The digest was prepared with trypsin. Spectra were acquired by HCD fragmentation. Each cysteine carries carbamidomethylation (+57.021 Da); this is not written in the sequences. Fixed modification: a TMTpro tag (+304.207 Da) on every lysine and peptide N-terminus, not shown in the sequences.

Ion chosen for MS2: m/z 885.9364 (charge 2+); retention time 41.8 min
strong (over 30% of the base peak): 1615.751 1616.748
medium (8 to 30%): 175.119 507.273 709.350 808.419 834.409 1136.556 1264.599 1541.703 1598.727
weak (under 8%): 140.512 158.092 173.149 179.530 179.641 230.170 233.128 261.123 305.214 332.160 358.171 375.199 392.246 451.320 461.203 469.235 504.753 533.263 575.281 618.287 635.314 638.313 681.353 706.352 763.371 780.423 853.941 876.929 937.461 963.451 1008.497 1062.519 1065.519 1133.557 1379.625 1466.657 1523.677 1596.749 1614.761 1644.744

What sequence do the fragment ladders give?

Charge 2+ and m/z 885.9364 put the neutral mass of the precursor at 1769.858 Da.

y series, reading in from the C-terminus, initial value water plus a proton (19.018):
y1 175.119: +156.101 = R
y3 375.199: +200.080 = a gap, perhaps A + E
y5 635.314: +260.115 = a gap, perhaps L/I + M(+15.99), or P + Y
y6 706.352: +71.038 = A
y7 763.371: +57.019 = G
y8 834.409: +71.038 = A
y9 963.451: +129.042 = E
y10 1062.519: +99.068 = V
y11 1133.557: +71.038 = A
y12 1264.599: +131.042 = M
y13 1379.625: +115.026 = D
From the final y ion to the full peptide (MH+): 391.24 = S with the terminal +304.21

b ions read from the N-terminal end; the starting point is a proton (1.007):
b1 392.246: +391.239 = S with the terminal +304.21
b2 507.273: +115.027 = D
b3 638.313: +131.040 = M
b4 709.350: +71.037 = A
b5 808.419: +99.069 = V
b6 937.461: +129.042 = E
b7 1008.497: +71.036 = A
b8 1065.519: +57.022 = G
b9 1136.556: +71.037 = A
b(n) 1596.749: +460.193 = a stretch that the mass alone does not identify
Step from the last b ion to MH+ less water: 156.11 = R

From these steps alone: SDMAVEAGA[gap 260.115][gap 200.080]R.

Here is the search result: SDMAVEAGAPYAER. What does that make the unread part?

260.115: PY, 260.116 by calculation
200.080: AE, 200.080 by calculation
Peptide mass: 1769.858 Da (calculated).

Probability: 0.99
Labelled peaks: y1+ = 175.12, y3+ = 375.20, y5+ = 635.31, y6+ = 706.35, y7+ = 763.37, y8+ = 834.41, y9+ = 963.45, y10+ = 1062.52, y11+ = 1133.56, y12+ = 1264.60, y13+ = 1379.63, b1+ = 392.25, b2+ = 507.27, b3+ = 638.31, b4+ = 709.35, b5+ = 808.42, b6+ = 937.46, b7+ = 1008.50, b8+ = 1065.52, b9+ = 1136.56, b13+ = 1596.75, y1-NH3+ = 158.09, y3-NH3+ = 358.17, y5-NH3+ = 618.29, a4+ = 681.35, a5+ = 780.42, prec-H2O++ = 876.93, int. PY-CO = 233.13, int. PY = 261.12, int. APY = 332.16, int. PYAE = 461.20, cleaved tag = 305.21